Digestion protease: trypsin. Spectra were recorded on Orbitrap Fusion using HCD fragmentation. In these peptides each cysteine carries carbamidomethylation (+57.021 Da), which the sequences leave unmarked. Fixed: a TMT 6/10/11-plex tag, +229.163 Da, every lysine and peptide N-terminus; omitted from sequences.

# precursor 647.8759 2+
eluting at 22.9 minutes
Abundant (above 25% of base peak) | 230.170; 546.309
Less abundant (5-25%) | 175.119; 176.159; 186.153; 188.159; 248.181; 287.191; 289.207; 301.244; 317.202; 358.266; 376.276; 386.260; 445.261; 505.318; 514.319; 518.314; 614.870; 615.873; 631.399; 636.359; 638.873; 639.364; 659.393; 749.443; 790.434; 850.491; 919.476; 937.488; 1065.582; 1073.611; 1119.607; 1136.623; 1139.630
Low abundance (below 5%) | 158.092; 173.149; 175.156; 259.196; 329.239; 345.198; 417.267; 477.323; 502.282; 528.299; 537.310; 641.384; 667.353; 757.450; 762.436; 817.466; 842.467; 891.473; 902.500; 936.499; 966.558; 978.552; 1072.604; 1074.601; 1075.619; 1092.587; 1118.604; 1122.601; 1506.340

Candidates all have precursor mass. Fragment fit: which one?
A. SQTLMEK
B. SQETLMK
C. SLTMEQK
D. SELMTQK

The answer is A, SQTLMEK. Count the b and y ions that match: 12 for A, 6 for B, 4 for C and 4 for D.

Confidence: near certain
Marked peaks:
y1: 376.276
y2: 505.318
y3: 636.359
y4: 749.443
y5: 850.491
y6: 978.552
b1: 317.202
b2: 445.261
b3: 546.309
b4: 659.393
b5: 790.434
b6: 919.476
y1-H2O: 358.266
b3-H2O: 528.299
b4-H2O: 641.384
a1: 289.207
a2: 417.267
a3: 518.314
a4: 631.399
a5: 762.436
prec-H2O 2+: 638.873
prec-NH3 2+: 639.364
cleaved tag: 230.170